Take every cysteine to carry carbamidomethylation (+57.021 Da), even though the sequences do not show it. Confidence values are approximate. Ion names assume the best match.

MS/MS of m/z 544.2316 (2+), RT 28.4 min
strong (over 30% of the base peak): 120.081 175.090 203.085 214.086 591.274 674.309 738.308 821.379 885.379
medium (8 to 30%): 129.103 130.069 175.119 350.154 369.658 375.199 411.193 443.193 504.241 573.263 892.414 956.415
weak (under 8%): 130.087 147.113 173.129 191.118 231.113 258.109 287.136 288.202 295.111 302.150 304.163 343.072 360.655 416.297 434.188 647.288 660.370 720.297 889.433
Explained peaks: 175.119 [y(1)], 304.163 [y(2)], 375.199 [y(3)], 504.241 [y(4)], 591.274 [y(5)], 738.308 [y(6)], 369.658 [y(6)^2], 885.379 [y(7)], 443.193 [y(7)^2], 956.415 [y(8)], 203.085 [b(2)], 350.154 [b(3)], 287.136 [y(2)-NH3], 573.263 [y(5)-H2O], 674.309 [y(6)-CH4SO], 720.297 [y(6)-H2O], 360.655 [y(6)-H2O^2], 821.379 [y(7)-CH4SO], 411.193 [y(7)-CH4SO^2], 434.188 [y(7)-H2O^2], 892.414 [y(8)-CH4SO], 175.090 [a(2)], 295.111 [internal FM(ox)], 120.081 [imm. F]
Peptide candidates: {"MAFM(ox)SEAER": "confident, 99%"}
Chemical formula: C44H70N12O16S2
Error: +1.1 ppm
Explained intensity: 83%
Bonds covered: 8 of 8
Species: Homo sapiens
Neutral mass: 1086.449 Da
Order not fixed by the main ion series: none

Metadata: The sample derives from Homo sapiens. These are HCD spectra.